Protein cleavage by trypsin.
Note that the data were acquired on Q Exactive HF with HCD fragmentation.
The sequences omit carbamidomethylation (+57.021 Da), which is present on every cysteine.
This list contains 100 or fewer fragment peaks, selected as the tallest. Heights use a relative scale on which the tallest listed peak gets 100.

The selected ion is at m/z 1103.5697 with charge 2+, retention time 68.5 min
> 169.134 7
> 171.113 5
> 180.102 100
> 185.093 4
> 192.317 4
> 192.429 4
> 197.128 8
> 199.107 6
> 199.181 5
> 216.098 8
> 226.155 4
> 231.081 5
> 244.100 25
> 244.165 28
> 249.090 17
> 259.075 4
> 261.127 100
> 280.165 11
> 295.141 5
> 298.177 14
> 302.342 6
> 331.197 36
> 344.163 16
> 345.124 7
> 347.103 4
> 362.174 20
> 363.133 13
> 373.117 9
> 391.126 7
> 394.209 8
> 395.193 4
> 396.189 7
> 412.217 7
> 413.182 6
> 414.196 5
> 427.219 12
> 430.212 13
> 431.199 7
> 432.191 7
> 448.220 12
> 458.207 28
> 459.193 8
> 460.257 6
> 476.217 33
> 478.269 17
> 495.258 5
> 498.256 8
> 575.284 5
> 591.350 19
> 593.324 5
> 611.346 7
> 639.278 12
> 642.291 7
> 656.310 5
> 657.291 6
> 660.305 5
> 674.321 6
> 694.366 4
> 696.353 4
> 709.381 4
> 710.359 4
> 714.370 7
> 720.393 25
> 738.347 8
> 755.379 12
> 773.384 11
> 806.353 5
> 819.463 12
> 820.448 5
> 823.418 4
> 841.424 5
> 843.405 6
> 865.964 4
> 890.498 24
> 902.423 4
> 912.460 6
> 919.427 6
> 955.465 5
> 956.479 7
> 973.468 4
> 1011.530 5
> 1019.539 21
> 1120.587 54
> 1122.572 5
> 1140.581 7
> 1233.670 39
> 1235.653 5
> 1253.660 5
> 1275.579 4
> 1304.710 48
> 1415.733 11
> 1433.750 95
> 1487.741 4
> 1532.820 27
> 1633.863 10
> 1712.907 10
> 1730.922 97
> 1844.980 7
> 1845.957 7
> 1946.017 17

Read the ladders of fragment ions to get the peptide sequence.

The 2+ precursor ion, m/z 1103.5697, has neutral mass 2205.125 Da.

y series | from C-terminus | start H2O + H+ (19.018):
y2 244.165: +225.147 = tentatively K + P, order unknown
y3 331.197: +87.032 = S
y4 478.269: +147.072 = F
y5 591.350: +113.081 = L/I
y6 720.393: +129.043 = E
y7 819.463: +99.070 = V
y8 890.498: +71.035 = A
y9 1019.539: +129.041 = E
y10 1120.587: +101.048 = T
y11 1233.670: +113.083 = L/I
y12 1304.710: +71.040 = A
y13 1433.750: +129.040 = E
y14 1532.820: +99.070 = V
y15 1633.863: +101.043 = T
y16 1730.922: +97.059 = P
y18 1946.017: +215.095 = tentatively N + T, or Q + S, order unknown
The last y ion falls 260.12 short of MH+, which corresponds to tentatively L/I + M(+15.99), or P + Y, order unknown

b series, N-terminal end first, starting from the mass of a proton (1.007):
b2 261.127: +260.120 = tentatively L/I + M(+15.99), or P + Y, order unknown
b3 362.174: +101.047 = T
b4 476.217: +114.043 = N
b6 674.321: +198.104 = tentatively P + T, order unknown
b7 773.384: +99.063 = V
b8 902.423: +129.039 = E
b9 973.468: +71.045 = A

Sequence with mass gaps: [260.120]TNPTVEALTEAVELFS[225.147]. L is written for L/I.

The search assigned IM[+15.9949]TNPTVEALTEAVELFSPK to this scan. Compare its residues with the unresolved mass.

IM[+15.9949] weighs 260.119, for the gap of 260.120.
PK weighs 225.148, for the gap of 225.147.
The peptide's calculated mass is 2205.124 Da.

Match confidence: 0.99
Marked peaks:
m/z 171.11: internal AV
m/z 185.09: internal SP
m/z 197.13: b2-CH4SO
m/z 199.11: internal PT
m/z 216.10: internal TN
m/z 226.16: y2-H2O
m/z 231.08: internal M[+15.9949]T-H2O
m/z 244.17: y2
m/z 249.09: internal M[+15.9949]T
m/z 261.13: b2
m/z 298.18: b3-CH4SO
m/z 331.20: y3
m/z 344.16: b3-H2O
m/z 345.12: internal M[+15.9949]TN-H2O
m/z 362.17: b3
m/z 363.13: internal M[+15.9949]TN
m/z 412.22: b4-CH4SO
m/z 414.20: internal TNPT
m/z 427.22: internal PTVE
m/z 448.22: a4
m/z 458.21: b4-H2O
m/z 459.19: b4-NH3
m/z 460.26: y4-H2O
m/z 476.22: b4
m/z 478.27: y4
m/z 498.26: internal PTVEA
m/z 591.35: y5
m/z 656.31: b6-H2O
m/z 657.29: b6-NH3
m/z 674.32: b6
m/z 720.39: y6
m/z 755.38: b7-H2O
m/z 773.38: b7
m/z 819.46: y7
m/z 865.96: y16++
m/z 890.50: y8
m/z 902.42: b8
m/z 973.47: b9
m/z 1019.54: y9
m/z 1120.59: y10
m/z 1233.67: y11
m/z 1304.71: y12
m/z 1415.73: y13-H2O
m/z 1433.75: y13
m/z 1532.82: y14
m/z 1633.86: y15
m/z 1712.91: y16-H2O
m/z 1730.92: y16
m/z 1946.02: y18